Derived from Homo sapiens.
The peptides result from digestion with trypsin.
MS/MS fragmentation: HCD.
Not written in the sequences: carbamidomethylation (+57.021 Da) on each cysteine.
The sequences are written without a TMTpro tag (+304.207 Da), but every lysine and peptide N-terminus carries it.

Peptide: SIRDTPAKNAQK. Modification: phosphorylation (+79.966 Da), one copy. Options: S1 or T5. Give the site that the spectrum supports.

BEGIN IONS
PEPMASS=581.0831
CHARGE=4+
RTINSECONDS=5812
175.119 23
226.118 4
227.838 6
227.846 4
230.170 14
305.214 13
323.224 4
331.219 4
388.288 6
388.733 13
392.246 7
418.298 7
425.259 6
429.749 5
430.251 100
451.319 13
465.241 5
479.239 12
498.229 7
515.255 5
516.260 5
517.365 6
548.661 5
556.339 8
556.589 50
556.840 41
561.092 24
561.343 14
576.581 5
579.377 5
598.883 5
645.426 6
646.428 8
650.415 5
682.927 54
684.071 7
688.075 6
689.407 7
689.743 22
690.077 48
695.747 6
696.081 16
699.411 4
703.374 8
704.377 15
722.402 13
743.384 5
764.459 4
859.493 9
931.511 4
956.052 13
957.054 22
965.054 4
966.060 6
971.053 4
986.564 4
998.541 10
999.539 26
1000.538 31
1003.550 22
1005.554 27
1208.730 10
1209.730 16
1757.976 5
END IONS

The site of modification is T5; the peptide is SIRDT[+79.9663]PAKNAQK. Compatible with b3^2 at 331.219, b4^2 at 388.733 and b1 at 392.246: T5. Not compatible: S1.

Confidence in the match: 0.99
Interpreted peaks:
305.214 whole tag
331.219 b3^2
388.733 b4^2
392.246 b1
430.251 b5-98^2
451.319 y1
479.239 b5^2
556.589 p-98^4
556.840 p-98^4 iso1
576.581 p-18^4
579.377 y2
598.883 y5^2
650.415 y3
682.927 y7^2
764.459 y4
859.493 b5-98